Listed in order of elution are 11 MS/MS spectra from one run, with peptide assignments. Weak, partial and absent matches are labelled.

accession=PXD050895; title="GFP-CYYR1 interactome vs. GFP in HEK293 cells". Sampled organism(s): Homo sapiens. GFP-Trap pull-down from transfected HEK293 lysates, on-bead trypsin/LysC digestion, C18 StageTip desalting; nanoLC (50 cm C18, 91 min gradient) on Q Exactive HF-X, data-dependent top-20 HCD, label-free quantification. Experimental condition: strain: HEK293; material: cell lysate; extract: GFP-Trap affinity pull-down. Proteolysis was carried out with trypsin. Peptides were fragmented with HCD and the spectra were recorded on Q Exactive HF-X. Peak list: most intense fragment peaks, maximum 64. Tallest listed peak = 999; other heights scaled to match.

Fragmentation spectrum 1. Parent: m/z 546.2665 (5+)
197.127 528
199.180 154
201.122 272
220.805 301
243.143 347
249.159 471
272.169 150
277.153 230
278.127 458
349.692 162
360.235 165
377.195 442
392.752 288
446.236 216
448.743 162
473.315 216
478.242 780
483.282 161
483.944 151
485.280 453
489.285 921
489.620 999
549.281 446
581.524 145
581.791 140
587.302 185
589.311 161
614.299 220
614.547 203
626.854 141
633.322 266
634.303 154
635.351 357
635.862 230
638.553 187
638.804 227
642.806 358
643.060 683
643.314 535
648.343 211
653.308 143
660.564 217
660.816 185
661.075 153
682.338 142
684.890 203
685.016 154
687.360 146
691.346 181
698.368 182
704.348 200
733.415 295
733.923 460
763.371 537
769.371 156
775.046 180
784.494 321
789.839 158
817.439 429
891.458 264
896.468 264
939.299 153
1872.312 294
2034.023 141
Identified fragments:
- y2+, 278.127
- y3+, 377.195
- y8++, 446.236
- y4+, 478.242
- y5+, 549.281
- y6+, 648.343
- y7+, 763.371
- y19+++, 775.046
- y8+, 891.458
Possible peptides:
#1 SANMDHWQQRFPTHVKDVATVCR selected as M+1 (probable, 90%)

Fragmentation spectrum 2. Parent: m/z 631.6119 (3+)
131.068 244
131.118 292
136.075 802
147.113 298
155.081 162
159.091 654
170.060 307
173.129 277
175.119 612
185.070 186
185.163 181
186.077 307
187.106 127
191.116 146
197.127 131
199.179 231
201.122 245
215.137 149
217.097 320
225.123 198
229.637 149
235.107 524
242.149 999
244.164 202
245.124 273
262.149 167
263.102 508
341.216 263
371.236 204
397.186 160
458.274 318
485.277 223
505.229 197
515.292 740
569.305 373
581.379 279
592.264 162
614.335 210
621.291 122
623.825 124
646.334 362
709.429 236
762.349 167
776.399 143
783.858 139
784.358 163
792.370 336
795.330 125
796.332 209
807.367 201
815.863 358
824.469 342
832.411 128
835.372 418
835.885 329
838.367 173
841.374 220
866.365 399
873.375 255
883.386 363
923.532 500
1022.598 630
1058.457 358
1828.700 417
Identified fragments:
- immonium Y, 136.075
- immonium W, 159.091
- y1+, 175.119
- y4++, 229.637
- a2+, 235.107
- y2-NH3+, 245.124
- y2+, 262.149
- b2+, 263.102
- y4+, 458.274
- y8-H2O++, 505.229
- y5+, 515.292
- y6+, 646.334
- y7-NH3+, 792.370
- b7+, 795.330
- y14-NH3++, 807.367
- y14++, 815.863
- a8+, 838.367
- b8+, 866.365
- y15++, 873.375
Possible peptides:
#1 FDSSDRSAW[+31.9898]YMGPVSR (probable, 85%)

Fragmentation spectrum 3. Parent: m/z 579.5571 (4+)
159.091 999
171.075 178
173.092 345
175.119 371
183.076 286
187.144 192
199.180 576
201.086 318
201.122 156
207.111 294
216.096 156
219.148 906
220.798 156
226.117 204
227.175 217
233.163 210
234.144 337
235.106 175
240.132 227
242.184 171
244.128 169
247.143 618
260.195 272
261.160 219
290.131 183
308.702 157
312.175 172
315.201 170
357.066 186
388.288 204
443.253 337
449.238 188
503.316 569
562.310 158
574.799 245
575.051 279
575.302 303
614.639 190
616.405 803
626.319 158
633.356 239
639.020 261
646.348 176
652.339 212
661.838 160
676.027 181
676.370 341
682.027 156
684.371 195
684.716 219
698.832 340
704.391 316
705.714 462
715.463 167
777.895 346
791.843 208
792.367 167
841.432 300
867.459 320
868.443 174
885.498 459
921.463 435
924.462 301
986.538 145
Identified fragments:
- y1+, 175.119
- a2+, 219.148
- b2+, 247.143
- y2+, 312.175
- y3+, 449.238
- y4+, 562.310
- parent-H2O++++, 574.799
- parent-NH3++++, 575.051
- b11++, 575.302
- y17+++, 614.639
- y5+, 633.356
- y18+++, 652.339
- y6+, 704.391
- b16++, 841.432
- y7+, 867.459
- b17-NH3++, 868.443
- y17++, 921.463
Possible peptides:
#1 VFLISASSKDTGQLYAALHHR selected as M+1 (possible, 45%)
#2 VFLISASSKDTGQ[+0.9840]LYAALHHR (unlikely, 25%)
The 1 Da shift has two readings: isotope or deamidation.

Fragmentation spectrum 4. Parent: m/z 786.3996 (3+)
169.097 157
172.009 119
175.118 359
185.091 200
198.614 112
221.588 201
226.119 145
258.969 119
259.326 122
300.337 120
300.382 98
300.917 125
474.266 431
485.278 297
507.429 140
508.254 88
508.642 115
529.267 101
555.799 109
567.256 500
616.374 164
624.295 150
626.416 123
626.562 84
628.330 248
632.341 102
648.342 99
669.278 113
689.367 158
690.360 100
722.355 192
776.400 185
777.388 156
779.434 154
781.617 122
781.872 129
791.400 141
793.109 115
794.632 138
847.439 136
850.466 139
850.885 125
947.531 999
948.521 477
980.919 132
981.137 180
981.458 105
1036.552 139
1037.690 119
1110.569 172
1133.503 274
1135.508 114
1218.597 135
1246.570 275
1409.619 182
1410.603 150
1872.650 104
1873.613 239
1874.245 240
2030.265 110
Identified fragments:
- b2+, 185.091
- y8++, 474.266
- y4-H2O+, 485.278
- y9++, 555.799
- b10++, 567.256
- y5+, 616.374
- y6+, 779.434
- y7+, 850.466
- y8+, 947.531
- b10+, 1133.503
- b11+, 1246.570
Possible peptides:
#1 SPADQDRFICIYPAYLNNKK selected as M+1 (probable, 90%)

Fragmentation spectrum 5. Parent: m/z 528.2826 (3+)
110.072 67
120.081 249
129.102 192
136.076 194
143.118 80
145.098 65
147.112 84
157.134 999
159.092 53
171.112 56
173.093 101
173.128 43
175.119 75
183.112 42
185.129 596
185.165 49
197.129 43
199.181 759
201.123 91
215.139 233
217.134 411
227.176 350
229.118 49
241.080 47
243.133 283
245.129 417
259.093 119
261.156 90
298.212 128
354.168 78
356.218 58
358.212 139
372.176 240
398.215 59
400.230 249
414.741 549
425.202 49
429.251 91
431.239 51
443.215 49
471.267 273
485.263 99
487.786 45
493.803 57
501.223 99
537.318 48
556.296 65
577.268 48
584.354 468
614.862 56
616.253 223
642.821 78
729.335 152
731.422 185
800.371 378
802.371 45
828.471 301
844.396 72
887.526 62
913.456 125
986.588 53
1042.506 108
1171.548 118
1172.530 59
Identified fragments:
- immonium H, 110.072
- y1-H2O+, 129.102
- y1+, 147.112
- a2+, 157.134
- b2+, 185.129
- y2+, 261.156
- b3+, 298.212
- LEE-H2O internal, 354.168
- ILE internal, 356.218
- LEE internal, 372.176
- y3+, 398.215
- EEIA internal, 443.215
- ILEE internal, 485.263
- y4+, 501.223
- y10-H2O++, 577.268
- y5+, 616.253
- y11++, 642.821
- y6+, 729.335
- y7+, 800.371
- y8+, 913.456
- y9+, 1042.506
- y10+, 1171.548
Possible peptides:
#1 ALILEEIAIDCHNK selected as M+1 (confident, 99%)

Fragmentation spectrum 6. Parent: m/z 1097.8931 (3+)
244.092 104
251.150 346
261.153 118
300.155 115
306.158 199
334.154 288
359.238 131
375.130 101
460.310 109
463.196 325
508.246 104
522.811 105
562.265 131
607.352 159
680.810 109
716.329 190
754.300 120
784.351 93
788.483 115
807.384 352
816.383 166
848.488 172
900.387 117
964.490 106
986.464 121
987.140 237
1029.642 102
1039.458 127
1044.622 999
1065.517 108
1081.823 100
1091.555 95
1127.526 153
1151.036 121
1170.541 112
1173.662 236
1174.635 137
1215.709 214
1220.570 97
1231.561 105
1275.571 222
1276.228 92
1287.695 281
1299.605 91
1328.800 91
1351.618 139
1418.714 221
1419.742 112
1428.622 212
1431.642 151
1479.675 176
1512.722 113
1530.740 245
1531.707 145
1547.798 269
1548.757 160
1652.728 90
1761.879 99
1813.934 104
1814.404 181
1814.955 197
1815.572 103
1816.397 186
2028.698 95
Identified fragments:
- b2+, 251.150
- y4+, 460.310
- b4+, 508.246
- b6+, 784.351
- y7+, 788.483
- b15++, 900.387
- y9+, 1029.642
- b9-H2O+, 1039.458
- parent-H2O+++, 1091.555
- b10+, 1170.541
- y11+, 1215.709
- b11+, 1299.605
- y12+, 1328.800
- b12+, 1428.622
Possible peptides:
#1 HLQEEFDASLEEKDQYISVLQTQVSLLK selected as M+1 (likely, 75%)
#2 HLQEEFDASLEEKDQ[+0.9840]YISVLQTQVSLLK (unlikely, 15%)
The 1 Da shift has two readings: isotope or deamidation.
Probable co-eluting peptide: LSQTSNVDKEEEAVTIEMNEPVQLTFALR [z=3] - y3+ 359.238, y5+ 607.352, y7+ 848.488, y10+ 1173.662, y11+ 1287.695, b13+ 1431.642

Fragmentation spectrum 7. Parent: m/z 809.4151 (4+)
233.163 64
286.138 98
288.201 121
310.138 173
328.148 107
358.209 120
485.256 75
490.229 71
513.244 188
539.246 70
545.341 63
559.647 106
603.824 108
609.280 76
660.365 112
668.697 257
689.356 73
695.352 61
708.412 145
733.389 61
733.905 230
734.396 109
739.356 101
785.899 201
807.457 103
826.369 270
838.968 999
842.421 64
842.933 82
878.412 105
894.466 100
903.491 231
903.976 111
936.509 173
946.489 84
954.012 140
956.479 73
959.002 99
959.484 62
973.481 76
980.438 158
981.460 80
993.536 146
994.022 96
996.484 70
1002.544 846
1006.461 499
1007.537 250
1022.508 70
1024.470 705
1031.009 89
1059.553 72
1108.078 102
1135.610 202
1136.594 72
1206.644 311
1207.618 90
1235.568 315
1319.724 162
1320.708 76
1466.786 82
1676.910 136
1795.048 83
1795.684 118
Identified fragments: -
Possible peptides: unknown

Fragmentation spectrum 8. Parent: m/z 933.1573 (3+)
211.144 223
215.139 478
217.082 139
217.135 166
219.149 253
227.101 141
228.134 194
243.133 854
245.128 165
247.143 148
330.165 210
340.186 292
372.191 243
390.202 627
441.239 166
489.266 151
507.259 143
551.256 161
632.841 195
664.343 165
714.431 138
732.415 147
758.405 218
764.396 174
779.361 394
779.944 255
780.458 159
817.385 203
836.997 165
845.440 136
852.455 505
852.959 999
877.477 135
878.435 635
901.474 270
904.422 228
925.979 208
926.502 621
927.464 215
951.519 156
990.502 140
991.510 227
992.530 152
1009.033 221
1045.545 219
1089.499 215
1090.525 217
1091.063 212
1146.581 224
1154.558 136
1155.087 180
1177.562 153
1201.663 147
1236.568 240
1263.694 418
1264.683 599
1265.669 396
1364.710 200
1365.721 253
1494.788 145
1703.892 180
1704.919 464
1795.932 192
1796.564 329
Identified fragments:
- a2+, 215.139
- b2+, 243.133
- SEI internal, 330.165
- PLE internal, 340.186
- b3-H2O+, 372.191
- b3+, 390.202
- PLET internal, 441.239
- b4+, 489.266
- y11++, 632.841
- y15++, 852.959
- y16++, 926.502
- parent-NH3+++, 927.464
- y19++, 1091.063
- y20-NH3++, 1146.581
- y20++, 1155.087
- y11+, 1264.683
- y12+, 1365.721
- y13+, 1494.788
- y15+, 1704.919
Possible peptides:
#1 ELFVQSEIFPLETPAFAIKEQ[+0.9840]GFR (possible, 45%)

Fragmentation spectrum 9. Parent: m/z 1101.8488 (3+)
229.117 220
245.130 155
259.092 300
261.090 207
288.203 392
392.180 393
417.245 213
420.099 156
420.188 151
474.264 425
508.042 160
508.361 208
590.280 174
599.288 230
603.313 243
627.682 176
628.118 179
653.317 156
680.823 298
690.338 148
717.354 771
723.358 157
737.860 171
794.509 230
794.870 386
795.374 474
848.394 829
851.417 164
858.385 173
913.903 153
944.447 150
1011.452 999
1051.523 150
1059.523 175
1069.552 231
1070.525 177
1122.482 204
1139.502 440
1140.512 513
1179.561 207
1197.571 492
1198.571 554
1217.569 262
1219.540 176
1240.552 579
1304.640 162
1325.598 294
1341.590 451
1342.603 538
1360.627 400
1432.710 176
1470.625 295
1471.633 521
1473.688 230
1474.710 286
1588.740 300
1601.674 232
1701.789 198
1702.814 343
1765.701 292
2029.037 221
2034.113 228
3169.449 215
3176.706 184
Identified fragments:
- ID internal, 229.117
- LM internal, 245.130
- b2+, 259.092
- ME internal, 261.090
- y2+, 288.203
- YID internal, 392.180
- y3+, 417.245
- y4+, 474.264
- b10-H2O++, 590.280
- b10++, 599.288
- y5+, 603.313
- b11++, 680.823
- y6+, 717.354
- b13++, 794.870
- b13++ 13C, 795.374
- y7+, 848.394
- b14++, 851.417
- y8+, 1011.452
- y9-NH3+, 1122.482
- y9+, 1139.502
- y9+ 13C, 1140.512
- b10-H2O+, 1179.561
- b10+, 1197.571
- b10+ 13C, 1198.571
- b20-NH3++, 1219.540
- y10+, 1240.552
- y11+, 1341.590
- b11-H2O+, 1342.603
- b11+, 1360.627
- y12+, 1470.625
- y12+ 13C, 1471.633
- b12+, 1473.688
- b13+, 1588.740
- y13+, 1601.674
Possible peptides:
#1 EELM[+15.9949]LVHSLEYIDLMETTQYMNEGELR selected as M+1 (confident, 99%)

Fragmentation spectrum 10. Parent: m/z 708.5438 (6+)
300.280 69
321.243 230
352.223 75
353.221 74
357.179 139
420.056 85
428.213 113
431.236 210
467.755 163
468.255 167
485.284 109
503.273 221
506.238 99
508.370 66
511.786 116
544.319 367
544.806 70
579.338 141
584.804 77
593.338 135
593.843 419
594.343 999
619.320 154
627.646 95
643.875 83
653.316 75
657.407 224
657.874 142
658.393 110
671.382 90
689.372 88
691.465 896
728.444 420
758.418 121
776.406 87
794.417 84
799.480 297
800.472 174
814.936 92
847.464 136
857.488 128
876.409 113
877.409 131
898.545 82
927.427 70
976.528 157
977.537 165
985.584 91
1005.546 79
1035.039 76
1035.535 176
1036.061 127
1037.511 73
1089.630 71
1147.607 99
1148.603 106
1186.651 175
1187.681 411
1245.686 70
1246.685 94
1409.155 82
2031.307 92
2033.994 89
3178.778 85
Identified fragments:
- b10++, 544.319
- b11++, 593.843
- b11++ 13C, 594.343
- b12++, 657.874
- y6+, 671.382
- y7+, 758.418
- b15++, 814.936
- y8+, 857.488
- b20++, 1035.535
- y11+, 1186.651
Possible peptides:
#1 RRHEGLPGLAVQWGAIGDVGILVETMSTNDTIVSGTLPQR selected as M+2 (possible, 55%)

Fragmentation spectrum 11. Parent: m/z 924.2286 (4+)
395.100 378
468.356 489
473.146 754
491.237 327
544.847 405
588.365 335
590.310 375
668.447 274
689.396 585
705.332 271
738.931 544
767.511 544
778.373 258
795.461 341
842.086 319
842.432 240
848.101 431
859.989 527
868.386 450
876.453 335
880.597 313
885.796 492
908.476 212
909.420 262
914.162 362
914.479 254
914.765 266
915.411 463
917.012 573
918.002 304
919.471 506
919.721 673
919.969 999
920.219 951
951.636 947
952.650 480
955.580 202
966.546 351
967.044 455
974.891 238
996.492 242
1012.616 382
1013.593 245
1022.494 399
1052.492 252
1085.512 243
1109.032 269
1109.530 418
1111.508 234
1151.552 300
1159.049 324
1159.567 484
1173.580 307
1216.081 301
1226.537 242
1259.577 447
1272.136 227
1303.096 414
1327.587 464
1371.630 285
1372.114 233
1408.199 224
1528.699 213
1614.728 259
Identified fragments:
- y4+, 491.237
- b10++, 544.847
- b11++, 588.365
- y5+, 590.310
- b6+, 668.447
- b13++, 689.396
- y6+, 705.332
- b14++, 738.931
- b7+, 767.511
- b15++, 795.461
- b16++, 859.989
- y7+, 868.386
- b8+, 880.597
- y24+++, 914.765
- b17++, 917.012
- parent-H2O++++, 919.471
- parent-NH3++++, 919.721
- parent-NH3++++ 13C, 919.969
- parent-NH3++++ 13C2, 920.219
- b9+, 951.636
- b18++, 966.546
- b18++ 13C, 967.044
- y8+, 996.492
- y18++, 1052.492
- y19++, 1109.032
- y19++ 13C, 1109.530
- y9+, 1111.508
- b32+++, 1173.580
- y21++, 1216.081
- y10+, 1226.537
- y22++, 1259.577
- y23++, 1303.096
- y11+, 1327.587
- y24++, 1371.630
- y14+, 1614.728
Possible peptides:
#1 RTLALLVLAHSSDVLENVFSSLTDDKYDVAMNR selected as M+1 (confident, 99%)